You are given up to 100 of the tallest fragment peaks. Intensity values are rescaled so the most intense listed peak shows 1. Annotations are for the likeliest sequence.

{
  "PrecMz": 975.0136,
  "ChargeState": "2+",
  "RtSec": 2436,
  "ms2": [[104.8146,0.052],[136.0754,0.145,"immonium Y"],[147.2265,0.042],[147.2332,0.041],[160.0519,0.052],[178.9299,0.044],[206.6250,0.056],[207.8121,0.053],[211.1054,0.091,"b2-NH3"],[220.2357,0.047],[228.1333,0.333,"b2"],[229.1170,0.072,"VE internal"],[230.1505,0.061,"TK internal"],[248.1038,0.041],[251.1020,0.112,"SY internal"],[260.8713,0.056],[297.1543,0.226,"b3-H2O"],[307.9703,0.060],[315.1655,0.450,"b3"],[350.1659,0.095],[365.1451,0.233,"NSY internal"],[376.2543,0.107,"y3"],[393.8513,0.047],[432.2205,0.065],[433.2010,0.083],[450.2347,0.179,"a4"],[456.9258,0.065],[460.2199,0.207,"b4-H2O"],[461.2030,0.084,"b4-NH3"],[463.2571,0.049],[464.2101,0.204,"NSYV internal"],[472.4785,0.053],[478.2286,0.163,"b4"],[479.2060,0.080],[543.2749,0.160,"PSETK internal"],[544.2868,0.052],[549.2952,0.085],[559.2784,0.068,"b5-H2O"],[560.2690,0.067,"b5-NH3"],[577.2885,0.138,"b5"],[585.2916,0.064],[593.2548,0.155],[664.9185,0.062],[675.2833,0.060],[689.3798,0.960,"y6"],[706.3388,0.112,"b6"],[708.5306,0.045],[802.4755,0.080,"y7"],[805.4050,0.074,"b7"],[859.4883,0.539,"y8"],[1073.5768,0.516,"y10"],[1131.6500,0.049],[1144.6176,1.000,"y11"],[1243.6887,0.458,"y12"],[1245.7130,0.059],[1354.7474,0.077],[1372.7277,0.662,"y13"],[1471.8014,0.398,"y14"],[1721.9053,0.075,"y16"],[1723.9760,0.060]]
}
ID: INSYVEVAVDGLPSETKK
How sure: 0.99
PTMs: none
Monoisotopic mass: 1948.0153 Da
Precursor mass error: -1.4 ppm
Matched intensity: 81%
Backbone bonds with an ion: 11 of 17
Neutral mass: 1948.013 Da

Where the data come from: Organism(s): Homo sapiens. The digest was prepared with trypsin. The fragments were produced by HCD.